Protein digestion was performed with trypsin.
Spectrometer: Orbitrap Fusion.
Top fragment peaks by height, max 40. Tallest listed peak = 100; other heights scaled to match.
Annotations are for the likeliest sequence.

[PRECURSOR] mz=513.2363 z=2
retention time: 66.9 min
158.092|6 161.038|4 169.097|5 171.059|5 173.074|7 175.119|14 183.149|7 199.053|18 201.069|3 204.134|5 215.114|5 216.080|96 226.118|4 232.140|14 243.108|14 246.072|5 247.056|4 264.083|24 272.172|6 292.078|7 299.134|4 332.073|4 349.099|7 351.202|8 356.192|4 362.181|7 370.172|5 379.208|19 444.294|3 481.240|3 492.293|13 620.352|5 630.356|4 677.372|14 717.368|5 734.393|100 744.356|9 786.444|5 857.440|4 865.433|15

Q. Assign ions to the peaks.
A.
175.119,y1
232.140,y2
379.208,y3
492.293,y4
620.352,y5
677.372,y6
734.393,y7
865.433,y8
292.078,b2
349.099,b3
158.092,y1-NH3
215.114,y2-NH3
362.181,y3-NH3
717.368,y7-NH3
264.083,a2
243.108,int. GGQ
356.192,int. GGQI

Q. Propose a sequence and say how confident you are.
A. C[+57.0215]MGGQIFGR (confidence 0.99)

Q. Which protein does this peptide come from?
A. Fructose-1,6-bisphosphatase (glpX, Q5LSN4, Ruegeria pomeroyi), residues 229 to 237.

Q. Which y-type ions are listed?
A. y1, y2, y3, y4, y5, y6, y7 and y8.